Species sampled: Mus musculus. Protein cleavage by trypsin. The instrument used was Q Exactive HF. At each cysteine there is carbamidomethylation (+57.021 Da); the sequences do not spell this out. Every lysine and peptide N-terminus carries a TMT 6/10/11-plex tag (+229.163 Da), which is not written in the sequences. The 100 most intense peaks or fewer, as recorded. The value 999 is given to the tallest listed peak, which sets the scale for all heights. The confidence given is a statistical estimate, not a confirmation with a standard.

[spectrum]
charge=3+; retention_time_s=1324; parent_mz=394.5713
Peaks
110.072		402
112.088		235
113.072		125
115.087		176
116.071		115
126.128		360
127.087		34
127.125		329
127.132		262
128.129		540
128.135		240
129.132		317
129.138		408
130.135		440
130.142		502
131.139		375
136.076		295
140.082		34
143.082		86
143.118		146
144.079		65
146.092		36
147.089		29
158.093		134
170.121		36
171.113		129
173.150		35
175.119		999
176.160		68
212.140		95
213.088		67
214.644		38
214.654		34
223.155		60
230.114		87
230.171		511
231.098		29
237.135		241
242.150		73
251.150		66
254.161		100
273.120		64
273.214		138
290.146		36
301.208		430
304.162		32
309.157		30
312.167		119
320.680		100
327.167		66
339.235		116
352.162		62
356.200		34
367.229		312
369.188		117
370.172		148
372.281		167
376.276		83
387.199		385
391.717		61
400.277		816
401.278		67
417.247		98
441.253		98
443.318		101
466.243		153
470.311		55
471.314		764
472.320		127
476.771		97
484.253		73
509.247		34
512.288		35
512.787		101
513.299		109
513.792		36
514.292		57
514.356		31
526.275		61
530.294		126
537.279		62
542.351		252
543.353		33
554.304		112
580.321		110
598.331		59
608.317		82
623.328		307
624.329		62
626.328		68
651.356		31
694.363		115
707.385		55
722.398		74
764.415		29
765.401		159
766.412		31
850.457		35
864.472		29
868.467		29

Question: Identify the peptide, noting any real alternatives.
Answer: AVAAPRPDR (confidence 99%)

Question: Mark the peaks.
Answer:
175.119 → y1
400.277 → b2
471.314 → b3
128.129 → reporter ion
230.171 → intact tag
130.142 → reporter ion
130.135 → reporter ion
301.208 → b1
129.138 → reporter ion
387.199 → y3
131.139 → reporter ion
126.128 → reporter ion
127.125 → reporter ion
129.132 → reporter ion
623.328 → y5-NH3
127.132 → reporter ion
542.351 → b4
128.135 → reporter ion
112.088 → imm(R-NH3)
115.087 → AA-CO internal
372.281 → a2
765.401 → y7-NH3
466.243 → PRPD internal
370.172 → y3-NH3
143.118 → VA-CO internal
273.214 → a1
158.093 → y1-NH3
171.113 → VA internal
472.320 → b3 iso1
312.167 → y5-NH3++
369.188 → y3-H2O
694.363 → y6-NH3
443.318 → a3
320.680 → y5++
254.161 → PR internal
441.253 → y8++
143.082 → AA internal
242.150 → VAA internal
401.278 → b2 iso1
213.088 → PD internal
273.120 → y2-NH3
624.329 → y5-NH3 iso1
391.717 → y7++
526.275 → y4-NH3
290.146 → y2
356.200 → y6++
543.353 → b4 iso1
514.356 → a4
764.415 → y7-H2O
864.472 → y8-NH3

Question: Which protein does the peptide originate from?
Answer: Cold shock domain-containing protein E1 (Csde1, Q91W50), residues 744 to 752.

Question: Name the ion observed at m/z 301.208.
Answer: The identity of the m/z 301.208 peak is b1: the first residue (A), charge 1+.